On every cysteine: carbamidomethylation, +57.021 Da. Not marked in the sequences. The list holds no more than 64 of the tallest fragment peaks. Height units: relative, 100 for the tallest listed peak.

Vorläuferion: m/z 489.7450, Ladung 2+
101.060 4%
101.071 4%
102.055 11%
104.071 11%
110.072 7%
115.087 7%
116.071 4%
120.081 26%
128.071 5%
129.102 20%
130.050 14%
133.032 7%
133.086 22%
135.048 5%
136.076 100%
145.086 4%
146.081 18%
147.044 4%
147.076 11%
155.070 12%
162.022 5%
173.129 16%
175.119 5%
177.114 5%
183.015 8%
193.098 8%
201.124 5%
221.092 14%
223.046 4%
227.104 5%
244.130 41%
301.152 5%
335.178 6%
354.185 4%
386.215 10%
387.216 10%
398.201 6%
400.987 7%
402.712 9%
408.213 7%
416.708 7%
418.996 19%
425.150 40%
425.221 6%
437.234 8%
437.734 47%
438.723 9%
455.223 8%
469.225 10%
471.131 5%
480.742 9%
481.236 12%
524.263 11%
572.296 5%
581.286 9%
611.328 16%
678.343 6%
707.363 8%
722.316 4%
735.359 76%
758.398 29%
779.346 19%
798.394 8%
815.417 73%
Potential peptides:
* YGFRGPGPQ | near certain, 99%
Modifications: none | Chemical formula: C45H63N13O12 | Calculated mass: 977.4719 Da | Protein: Chromogranin-A (CHGA, P10645) | Residues: 381-389 | Species: Homo sapiens
Fragment annotation:
101.07: imm(Q)
120.08: imm(F)
130.05: y1-17
136.08: imm(Y)
147.08: y1
193.10: a2
221.09: b2
227.10: y2-17
244.13: y2
301.15: y3
398.20: y4
408.21: y8^2+
416.71: b8^2+
455.22: y5
480.74: prec-18^2+
481.24: prec-17^2+
524.26: b4
581.29: b5
611.33: y6
678.34: b6
707.36: a7
735.36: b7
758.40: y7
798.39: y8-17
815.42: y8

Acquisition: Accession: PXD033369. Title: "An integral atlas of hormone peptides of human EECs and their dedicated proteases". Organism of origin: Homo sapiens. Experimental condition: genotype: wild type. The peptides were not produced by a protease digestion step. Mass spectrometer used: Orbitrap Exploris 480.